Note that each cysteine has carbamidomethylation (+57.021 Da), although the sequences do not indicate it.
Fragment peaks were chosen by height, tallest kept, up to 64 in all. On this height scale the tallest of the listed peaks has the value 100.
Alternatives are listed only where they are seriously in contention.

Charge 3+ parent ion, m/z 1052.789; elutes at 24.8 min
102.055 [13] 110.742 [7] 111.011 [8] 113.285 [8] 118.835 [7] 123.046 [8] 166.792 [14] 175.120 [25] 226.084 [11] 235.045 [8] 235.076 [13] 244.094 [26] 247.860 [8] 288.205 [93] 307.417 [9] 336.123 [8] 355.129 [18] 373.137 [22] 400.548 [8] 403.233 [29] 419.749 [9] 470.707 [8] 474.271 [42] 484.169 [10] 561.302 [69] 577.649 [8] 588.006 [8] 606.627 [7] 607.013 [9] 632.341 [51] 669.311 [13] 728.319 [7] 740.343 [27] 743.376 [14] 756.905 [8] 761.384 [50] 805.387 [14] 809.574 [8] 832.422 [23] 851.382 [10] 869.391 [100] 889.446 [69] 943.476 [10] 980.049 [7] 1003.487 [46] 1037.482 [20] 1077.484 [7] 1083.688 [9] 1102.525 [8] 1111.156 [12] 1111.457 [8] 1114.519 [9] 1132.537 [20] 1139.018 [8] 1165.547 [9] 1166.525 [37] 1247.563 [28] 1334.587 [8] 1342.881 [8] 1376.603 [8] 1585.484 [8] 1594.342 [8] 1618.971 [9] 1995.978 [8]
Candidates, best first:
1) M[Oxidation]STPHVAEPAENEQDEQDENGAEASADLR (firm, 99%)
Calculated monoisotopic mass: 3155.3222 Da | Matched intensity: 76% | Protein match: Moesin (MSN, P26038) | Location: 467-495 | Residues whose order the peaks leave open: M1-S2, P4-V6, P9-A10, N12-Q17
Peak assignments: 175.120 y1 | 288.205 y2 | 403.233 y3 | 474.271 y4 | 561.302 y5 | 632.341 y6 | 761.384 y7 | 832.422 y8 | 889.446 y9 | 1003.487 y10 | 1132.537 y11 | 1247.563 y12 | 235.076 b2 | 336.123 b3 | 669.311 b6 | 740.343 b7 | 869.391 b8 | 1037.482 b10 | 1166.525 b11 | 743.376 y7-H2O | 1114.519 y11-H2O | 805.387 b8-CH4SO | 851.382 b8-H2O | 1102.525 b11-CH4SO | 226.084 EN-H2O internal | 244.094 EN internal | 355.129 ENE-H2O internal | 373.137 ENE internal | 102.055 E immonium

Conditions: Taxon: Homo sapiens. Experimental condition: clinical group: histologically normal; time: adult; material: B cells; extract: basic reversed-phase peptide fractionation; method: basic reversed-phase fractionation, LTQ Orbitrap Velos; fraction: 04. These are HCD spectra.